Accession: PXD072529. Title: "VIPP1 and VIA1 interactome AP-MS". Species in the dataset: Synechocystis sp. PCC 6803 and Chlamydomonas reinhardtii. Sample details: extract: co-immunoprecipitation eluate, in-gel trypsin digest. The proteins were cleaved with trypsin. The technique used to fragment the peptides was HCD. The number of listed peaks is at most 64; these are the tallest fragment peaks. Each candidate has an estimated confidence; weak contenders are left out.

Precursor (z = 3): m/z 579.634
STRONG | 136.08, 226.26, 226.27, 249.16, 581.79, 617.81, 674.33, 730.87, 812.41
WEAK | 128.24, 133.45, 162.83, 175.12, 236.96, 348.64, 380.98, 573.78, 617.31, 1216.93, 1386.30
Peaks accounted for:
- imm. Y, 136.08
- y1, 175.12
- a2, 249.16
- y10 2+, 581.79
- y11 2+, 617.31
- y12 2+, 674.33
- y13 2+, 730.87
- y14 2+, 812.41
Candidates:
1. IYLNAGTGC(+57.02)RPVPYR	0.90
Mods: carbamidomethylation on C9
Explained intensity: 48%
Protein: Pherophorin domain-containing protein (CHLRE_07g330750v5, A0A2K3DJV6)
Residues whose order the peaks leave open: G6-Y14